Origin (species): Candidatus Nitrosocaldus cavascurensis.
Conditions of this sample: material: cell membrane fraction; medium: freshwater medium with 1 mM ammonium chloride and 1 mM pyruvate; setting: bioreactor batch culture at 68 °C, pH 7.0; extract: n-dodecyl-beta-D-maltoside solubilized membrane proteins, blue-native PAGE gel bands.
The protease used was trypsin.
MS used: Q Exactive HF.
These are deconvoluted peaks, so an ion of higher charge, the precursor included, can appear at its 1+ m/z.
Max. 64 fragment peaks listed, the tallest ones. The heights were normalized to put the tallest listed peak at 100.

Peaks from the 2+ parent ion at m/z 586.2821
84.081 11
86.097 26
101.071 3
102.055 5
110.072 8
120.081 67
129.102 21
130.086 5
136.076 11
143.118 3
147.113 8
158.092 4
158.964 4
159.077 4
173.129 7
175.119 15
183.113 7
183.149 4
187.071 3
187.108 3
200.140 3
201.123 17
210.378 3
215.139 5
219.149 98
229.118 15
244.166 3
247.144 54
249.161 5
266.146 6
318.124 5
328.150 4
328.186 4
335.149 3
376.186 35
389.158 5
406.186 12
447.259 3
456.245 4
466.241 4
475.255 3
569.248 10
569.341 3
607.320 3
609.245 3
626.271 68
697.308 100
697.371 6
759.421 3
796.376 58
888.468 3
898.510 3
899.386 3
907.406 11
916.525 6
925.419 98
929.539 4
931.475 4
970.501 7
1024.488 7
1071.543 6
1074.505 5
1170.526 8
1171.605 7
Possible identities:
- FVEVAGYAC[+57.0215]R (confident)
Modifications: carbamidomethylation on C9
Precursor mass error: +0.4 ppm
Explained intensity: 76%
From protein: Vacuolar iron transporter family protein (NCAV_0720, A0A2K5AQH0)
Location: 11-20
Protein's organism: Candidatus Nitrosocaldus
Neutral mass: 1170.550 Da
Order not fixed by the main ion series: none
Peak labels:
102.06  imm(E)
120.08  imm(F)
136.08  imm(Y)
158.09  y1-NH3
175.12  y1
201.12  VE-CO internal
219.15  a2
229.12  VE internal
247.14  b2
318.12  y2-NH3
328.19  VEV internal
335.15  y2
376.19  b3
389.16  y3-NH3
406.19  y3
447.26  a4
475.26  b4
569.25  y4
609.25  y5-NH3
626.27  y5
697.31  y6
796.38  y7
907.41  y8-H2O
925.42  y8
1024.49  y9